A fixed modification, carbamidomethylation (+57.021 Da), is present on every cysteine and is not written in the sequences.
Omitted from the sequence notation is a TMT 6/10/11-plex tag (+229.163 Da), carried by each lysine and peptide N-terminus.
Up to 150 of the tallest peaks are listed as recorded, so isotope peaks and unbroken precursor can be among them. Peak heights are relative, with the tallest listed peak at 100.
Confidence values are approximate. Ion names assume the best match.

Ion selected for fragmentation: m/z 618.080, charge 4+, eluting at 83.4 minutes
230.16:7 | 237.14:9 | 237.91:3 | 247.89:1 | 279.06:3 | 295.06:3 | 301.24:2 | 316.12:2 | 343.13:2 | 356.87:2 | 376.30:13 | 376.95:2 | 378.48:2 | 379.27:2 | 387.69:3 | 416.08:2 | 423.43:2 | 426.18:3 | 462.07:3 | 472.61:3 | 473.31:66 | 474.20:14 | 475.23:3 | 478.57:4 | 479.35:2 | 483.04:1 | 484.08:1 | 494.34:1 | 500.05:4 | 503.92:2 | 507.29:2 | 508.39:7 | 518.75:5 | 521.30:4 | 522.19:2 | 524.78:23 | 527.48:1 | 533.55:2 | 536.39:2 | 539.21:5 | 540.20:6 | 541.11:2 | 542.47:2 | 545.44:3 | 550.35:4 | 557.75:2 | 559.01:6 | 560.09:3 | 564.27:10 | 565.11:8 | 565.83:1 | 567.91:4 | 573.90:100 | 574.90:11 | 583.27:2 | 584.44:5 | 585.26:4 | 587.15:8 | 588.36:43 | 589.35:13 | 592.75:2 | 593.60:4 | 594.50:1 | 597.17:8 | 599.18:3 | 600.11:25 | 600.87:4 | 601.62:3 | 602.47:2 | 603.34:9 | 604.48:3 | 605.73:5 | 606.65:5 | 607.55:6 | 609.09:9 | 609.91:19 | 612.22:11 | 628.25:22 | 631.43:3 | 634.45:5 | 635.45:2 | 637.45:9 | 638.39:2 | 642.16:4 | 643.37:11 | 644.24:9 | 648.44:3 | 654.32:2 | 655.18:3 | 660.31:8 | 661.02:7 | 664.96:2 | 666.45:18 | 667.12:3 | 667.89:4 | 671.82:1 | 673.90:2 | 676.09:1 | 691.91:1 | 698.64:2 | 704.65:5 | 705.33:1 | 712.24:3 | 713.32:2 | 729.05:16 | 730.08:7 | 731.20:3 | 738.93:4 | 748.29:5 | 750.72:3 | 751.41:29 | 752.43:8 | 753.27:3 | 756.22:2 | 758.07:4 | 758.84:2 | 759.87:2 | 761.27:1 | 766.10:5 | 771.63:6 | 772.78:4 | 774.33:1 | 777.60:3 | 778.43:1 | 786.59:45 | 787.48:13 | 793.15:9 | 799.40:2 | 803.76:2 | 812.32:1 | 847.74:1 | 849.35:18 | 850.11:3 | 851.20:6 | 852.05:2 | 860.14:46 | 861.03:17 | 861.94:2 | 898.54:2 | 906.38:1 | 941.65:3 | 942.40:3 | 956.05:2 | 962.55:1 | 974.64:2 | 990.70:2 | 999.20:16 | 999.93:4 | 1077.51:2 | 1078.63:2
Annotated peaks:
376.30,y1
473.31,y2
237.14,y2++
588.36,y3
751.41,y4
729.05,y13++
793.15,y15++
771.63,b3
600.11,b10++
643.37,b11++
786.59,b15++
860.14,b16++
999.20,b18++
564.27,b9++ or y8++
474.20,y2 13C
589.35,y3 13C
752.43,y4 13C
772.78,b3 13C
Plausible peptides:
1) KSPGGAGGGASGDGGFYDPK (high)
Bonds covered: 10 of 19
Source protein: Isoform Alpha of Nectin-2 (NECTIN2, Q92692-2)
Residues: 392-411
Residues the ladder does not order: K1-P3, A6-G7, G8-A10, G12-G15

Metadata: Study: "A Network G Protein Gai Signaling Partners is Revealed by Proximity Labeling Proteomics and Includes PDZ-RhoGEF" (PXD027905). Source organism: Homo sapiens. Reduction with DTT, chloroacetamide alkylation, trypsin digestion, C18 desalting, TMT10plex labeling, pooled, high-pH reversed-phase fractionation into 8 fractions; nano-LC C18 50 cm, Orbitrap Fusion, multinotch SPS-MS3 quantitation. Protein cleavage by trypsin. Instrument: Orbitrap Fusion, CID. Expect fragment mass errors of up to 0.5 m/z.